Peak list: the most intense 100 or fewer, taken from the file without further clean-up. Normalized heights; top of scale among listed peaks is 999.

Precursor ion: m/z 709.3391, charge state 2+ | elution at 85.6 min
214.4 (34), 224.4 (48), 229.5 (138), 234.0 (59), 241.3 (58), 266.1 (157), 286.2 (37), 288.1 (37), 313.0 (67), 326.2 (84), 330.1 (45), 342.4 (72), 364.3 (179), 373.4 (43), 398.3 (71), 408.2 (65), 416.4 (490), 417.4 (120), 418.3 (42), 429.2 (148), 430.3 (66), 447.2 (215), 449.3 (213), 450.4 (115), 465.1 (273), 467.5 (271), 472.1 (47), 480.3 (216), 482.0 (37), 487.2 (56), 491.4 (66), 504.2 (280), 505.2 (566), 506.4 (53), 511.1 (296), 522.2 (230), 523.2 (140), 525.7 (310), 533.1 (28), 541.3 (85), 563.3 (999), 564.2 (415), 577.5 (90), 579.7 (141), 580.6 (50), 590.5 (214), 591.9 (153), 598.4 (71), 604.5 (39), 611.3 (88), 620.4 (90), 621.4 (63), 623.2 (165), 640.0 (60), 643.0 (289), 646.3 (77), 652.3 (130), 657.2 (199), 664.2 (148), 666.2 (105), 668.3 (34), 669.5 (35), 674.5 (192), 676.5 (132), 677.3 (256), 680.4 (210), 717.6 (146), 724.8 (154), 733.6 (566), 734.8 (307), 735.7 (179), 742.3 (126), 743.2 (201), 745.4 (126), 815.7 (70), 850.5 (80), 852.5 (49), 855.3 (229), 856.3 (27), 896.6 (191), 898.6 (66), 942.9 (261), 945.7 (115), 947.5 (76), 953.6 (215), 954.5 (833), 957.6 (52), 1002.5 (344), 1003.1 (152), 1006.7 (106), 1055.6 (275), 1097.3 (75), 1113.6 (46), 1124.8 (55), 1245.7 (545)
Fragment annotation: none
Proposed sequence: unidentified
Measured neutral mass: 1416.664 Da

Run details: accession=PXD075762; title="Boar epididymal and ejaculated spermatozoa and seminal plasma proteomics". The material is from Sus scrofa domesticus. Cleavage enzyme: trypsin. Instrument used: LTQ Orbitrap Velos. Fragmentation used: CID. MS2 resolution: low (0.5 m/z tolerance).